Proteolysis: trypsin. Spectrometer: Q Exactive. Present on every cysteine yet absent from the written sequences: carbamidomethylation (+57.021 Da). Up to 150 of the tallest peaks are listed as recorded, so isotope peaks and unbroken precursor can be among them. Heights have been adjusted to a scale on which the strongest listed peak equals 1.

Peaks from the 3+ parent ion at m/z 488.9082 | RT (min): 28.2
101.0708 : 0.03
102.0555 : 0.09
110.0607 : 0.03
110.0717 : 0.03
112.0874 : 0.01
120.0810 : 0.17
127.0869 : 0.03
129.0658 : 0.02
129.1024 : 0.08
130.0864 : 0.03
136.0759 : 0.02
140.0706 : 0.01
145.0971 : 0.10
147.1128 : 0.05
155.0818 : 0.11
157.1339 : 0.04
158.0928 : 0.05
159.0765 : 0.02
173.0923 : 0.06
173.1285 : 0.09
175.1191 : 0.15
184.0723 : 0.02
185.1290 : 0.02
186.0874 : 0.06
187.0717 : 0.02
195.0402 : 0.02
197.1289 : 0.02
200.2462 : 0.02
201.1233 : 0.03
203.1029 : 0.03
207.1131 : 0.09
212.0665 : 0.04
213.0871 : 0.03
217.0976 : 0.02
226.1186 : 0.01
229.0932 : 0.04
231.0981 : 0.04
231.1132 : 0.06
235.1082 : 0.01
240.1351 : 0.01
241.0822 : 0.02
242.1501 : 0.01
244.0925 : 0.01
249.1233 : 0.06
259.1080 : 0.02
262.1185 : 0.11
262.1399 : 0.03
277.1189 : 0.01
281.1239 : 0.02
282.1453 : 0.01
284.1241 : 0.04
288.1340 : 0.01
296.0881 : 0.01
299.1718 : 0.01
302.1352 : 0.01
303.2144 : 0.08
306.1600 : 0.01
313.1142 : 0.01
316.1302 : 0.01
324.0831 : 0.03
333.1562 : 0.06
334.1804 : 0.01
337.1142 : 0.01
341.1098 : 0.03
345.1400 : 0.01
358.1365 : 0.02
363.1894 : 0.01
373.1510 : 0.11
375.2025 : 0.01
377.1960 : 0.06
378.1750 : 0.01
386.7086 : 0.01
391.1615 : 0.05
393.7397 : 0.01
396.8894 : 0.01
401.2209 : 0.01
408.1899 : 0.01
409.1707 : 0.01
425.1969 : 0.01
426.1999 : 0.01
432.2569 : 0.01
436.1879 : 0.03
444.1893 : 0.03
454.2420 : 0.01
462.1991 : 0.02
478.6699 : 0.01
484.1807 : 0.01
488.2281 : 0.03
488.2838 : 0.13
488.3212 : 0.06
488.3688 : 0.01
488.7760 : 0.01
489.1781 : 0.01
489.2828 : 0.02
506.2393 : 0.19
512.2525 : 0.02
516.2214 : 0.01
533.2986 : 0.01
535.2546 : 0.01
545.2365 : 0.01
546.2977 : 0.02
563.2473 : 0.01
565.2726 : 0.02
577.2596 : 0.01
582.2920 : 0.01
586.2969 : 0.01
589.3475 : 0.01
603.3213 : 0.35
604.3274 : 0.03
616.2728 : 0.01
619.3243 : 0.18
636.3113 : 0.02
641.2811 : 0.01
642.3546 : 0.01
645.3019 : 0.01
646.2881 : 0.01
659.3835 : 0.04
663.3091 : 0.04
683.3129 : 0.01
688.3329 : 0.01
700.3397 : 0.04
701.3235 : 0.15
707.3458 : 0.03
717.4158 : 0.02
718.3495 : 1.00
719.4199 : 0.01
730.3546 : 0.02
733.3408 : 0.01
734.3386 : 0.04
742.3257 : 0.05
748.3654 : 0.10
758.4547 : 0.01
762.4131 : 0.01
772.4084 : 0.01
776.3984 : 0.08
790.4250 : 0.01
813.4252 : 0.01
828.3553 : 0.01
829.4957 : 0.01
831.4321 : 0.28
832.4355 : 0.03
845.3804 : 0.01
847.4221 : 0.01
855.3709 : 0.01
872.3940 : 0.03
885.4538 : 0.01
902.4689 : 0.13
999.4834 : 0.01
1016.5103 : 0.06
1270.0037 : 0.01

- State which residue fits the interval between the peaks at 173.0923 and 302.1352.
  The gap is 129.0429, which matches glutamate (E), residue mass 129.0426.

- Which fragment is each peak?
  175.1191 y1; 303.2144 y2; 432.2569 y3; 546.2977 y4; 603.3213 y5; 718.3495 y6; 831.4321 y7; 902.4689 y8; 1016.5103 y9; 582.2920 y10(2+); 173.0923 b2; 302.1352 b3; 563.2473 b5; 158.0928 y1-17; 586.2969 y5-17; 700.3397 y6-18; 701.3235 y6-17; 813.4252 y7-18; 999.4834 y9-17; 688.3329 y12-18(2+); 155.0818 b2-18; 284.1241 b3-18; 545.2365 b5-18; 616.2728 b6-18; 145.0971 a2; 535.2546 a5; 157.1339 AI-28 internal; 185.1290 AI internal; 186.0874 NA internal; 203.1029 TE-28 internal; 213.0871 TE-18 internal; 231.0981 TE internal; 244.0925 NE internal; 249.1233 EF-28 internal; 259.1080 EF-18 internal; 262.1185 FN internal; 277.1189 EF internal; 299.1718 NAI internal; 333.1562 FNA internal; 373.1510 EFN-18 internal; 391.1615 EFN internal; 462.1991 EFNA internal; 102.0555 Imm-E; 112.0874 Imm-R-17; 120.0810 Imm-F; 604.3274 y5 M+1; 832.4355 y7 M+1

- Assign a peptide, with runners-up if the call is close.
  {"ATEFNAIN[+0.9840]GNEKR": "99%"}

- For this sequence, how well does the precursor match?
  From the calculated m/z, 488.9074, an error of +1.6 ppm follows.

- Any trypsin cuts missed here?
  1 altogether: after K12.

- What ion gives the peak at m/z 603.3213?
  m/z 603.3213: y5, the last 5 residues (GNEKR), charge 1+.